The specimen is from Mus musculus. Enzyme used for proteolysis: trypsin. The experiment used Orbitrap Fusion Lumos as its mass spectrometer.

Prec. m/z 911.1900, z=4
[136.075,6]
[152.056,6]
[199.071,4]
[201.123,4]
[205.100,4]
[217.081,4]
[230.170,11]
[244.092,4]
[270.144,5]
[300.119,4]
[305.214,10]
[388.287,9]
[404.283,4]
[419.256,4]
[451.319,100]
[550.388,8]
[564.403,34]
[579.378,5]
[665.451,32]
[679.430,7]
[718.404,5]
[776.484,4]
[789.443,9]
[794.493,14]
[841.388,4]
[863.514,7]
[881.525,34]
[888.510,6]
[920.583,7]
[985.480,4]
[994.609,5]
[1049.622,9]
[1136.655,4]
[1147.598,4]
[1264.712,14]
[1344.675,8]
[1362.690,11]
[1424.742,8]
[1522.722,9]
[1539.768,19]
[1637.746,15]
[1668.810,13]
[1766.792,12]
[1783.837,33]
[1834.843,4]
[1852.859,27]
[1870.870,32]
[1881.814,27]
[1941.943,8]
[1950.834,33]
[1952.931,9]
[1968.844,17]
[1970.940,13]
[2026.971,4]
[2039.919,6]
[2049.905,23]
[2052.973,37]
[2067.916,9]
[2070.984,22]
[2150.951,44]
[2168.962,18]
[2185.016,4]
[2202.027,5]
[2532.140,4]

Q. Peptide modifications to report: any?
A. Yes, a TMTpro tag on the N-terminus, a TMTpro tag on K2, phosphorylation on S3, carbamidomethylation on C7 and a TMTpro tag on K24.

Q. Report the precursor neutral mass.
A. Take the m/z, subtract 1.00728, multiply what remains by 4, and you get 3640.731 Da.

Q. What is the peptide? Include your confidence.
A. (+304.21)-NK(+304.21)S(+79.97)ESQC(+57.02)DEDSVTMSSSSLSETLK(+304.21) - 0.98

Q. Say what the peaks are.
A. 199.071 is int ES-18; 201.123 is int VT; 217.081 is int ES; 305.214 is intact tag; 419.256 is b1; 451.319 is y1; 564.403 is y2; 665.451 is y3; 776.484 is y4-18; 794.493 is y4; 863.514 is y5-18; 881.525 is y5; 920.583 is b3-98; 985.480 is b12-98(2+); 994.609 is y6; 1049.622 is b4-98; 1136.655 is b5-98; 1147.598 is b4; 1264.712 is b6-98; 1344.675 is b6-18; 1362.690 is b6; 1424.742 is b7-98; 1522.722 is b7; 1539.768 is b8-98; 1637.746 is b8; 1668.810 is b9-98; 1766.792 is b9; 1783.837 is b10-98; 1870.870 is b11-98; 1881.814 is b10; 1950.834 is b11-18; 1968.844 is b11; 2039.919 is a12; 2049.905 is b12-18; 2067.916 is b12; 2070.984 is b13-98; 2150.951 is b13-18; 2168.962 is b13; 2202.027 is b14-98

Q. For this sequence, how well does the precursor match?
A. From the calculated m/z, 911.1899, an error of +0.1 ppm follows.

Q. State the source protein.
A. Hamartin (Tsc1, Q9EP53), residues 1092 to 1115.

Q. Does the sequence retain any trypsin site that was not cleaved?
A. 1, after K2.

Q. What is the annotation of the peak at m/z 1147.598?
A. What appears at m/z 1147.598 is b4, namely the first 4 residues (NKSE), charge 1+.